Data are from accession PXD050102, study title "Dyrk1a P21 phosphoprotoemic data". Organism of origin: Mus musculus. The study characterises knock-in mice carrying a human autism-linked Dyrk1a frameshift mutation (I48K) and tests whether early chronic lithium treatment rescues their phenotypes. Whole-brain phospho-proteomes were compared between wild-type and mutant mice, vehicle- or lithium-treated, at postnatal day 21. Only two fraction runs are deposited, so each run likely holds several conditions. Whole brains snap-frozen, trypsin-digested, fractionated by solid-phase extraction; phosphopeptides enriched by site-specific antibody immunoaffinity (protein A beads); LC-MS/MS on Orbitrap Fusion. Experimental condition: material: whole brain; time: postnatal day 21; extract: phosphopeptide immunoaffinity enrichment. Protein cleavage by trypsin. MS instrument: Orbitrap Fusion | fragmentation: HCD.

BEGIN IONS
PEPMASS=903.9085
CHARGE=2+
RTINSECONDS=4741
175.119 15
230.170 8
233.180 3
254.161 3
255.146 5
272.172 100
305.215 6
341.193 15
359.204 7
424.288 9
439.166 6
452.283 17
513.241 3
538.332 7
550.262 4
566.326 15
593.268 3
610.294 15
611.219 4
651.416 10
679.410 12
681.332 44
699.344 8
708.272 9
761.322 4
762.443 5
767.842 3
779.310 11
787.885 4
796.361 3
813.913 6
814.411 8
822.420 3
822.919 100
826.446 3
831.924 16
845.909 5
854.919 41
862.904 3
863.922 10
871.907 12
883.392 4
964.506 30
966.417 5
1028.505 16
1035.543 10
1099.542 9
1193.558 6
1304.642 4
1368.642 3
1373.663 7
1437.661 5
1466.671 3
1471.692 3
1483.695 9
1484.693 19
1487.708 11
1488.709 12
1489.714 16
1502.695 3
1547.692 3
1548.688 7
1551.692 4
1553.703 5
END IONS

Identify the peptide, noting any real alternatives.
(tmtpro)-FNLM(ox)SDAPGDS(ph)PR, 0.99

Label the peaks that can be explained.
175.12: y1
254.16: y2-H2O
255.15: y2-NH3
272.17: y2
305.22: tag ion
341.19: y3-H3PO4
424.29: a1
439.17: y3
452.28: b1
513.24: y5-H3PO4
538.33: a2
566.33: b2
610.29: y6-H3PO4
611.22: y5
651.42: a3
679.41: b3
681.33: y7-H3PO4
708.27: y6
762.44: b4-CH4SO
779.31: y7
796.36: y8-H3PO4
826.45: b4
854.92: precursor-H3PO4 2+
871.91: precursor-CH4SO 2+
883.39: y9-H3PO4
964.51: b6-CH4SO
1028.51: b6
1035.54: b7-CH4SO
1099.54: b7
1304.64: b10-CH4SO
1368.64: b10
1437.66: b11-H3PO4

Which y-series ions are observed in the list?
y1, y2, y3, y5, y6 and y7.

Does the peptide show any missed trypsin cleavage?
Missed cleavages: none.

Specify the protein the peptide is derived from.
Protocadherin 1 (Pcdh1, F7BJK1), residues 778 to 790.